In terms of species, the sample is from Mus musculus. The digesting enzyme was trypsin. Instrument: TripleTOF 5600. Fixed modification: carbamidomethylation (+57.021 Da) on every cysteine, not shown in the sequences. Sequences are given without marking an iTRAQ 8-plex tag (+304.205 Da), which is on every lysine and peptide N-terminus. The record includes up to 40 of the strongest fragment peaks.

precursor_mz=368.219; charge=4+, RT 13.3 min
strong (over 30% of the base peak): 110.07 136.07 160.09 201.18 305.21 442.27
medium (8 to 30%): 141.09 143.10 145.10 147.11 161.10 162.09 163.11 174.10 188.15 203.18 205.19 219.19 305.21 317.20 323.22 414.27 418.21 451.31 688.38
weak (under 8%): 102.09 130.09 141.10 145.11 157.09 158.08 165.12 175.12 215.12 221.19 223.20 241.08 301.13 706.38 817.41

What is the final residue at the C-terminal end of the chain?
K (lysine).

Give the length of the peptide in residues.
Its length is 7 residues.

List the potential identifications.
HYTEAIK
Certainty: 98%

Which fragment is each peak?
ion	m/z
y_1	451.31
b_1	442.27
b_3	706.38
b_4^2	418.21
b_3-H2O	688.38
b_4-H2O	817.41
a_1	414.27
imm H	110.07
imm Y	136.07
intact tag	305.21

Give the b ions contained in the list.
b1, b3 and b4.

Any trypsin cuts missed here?
Missed sites: 0.

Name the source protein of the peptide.
Stress-induced-phosphoprotein 1 (Stip1, Q60864), residues 382 to 388.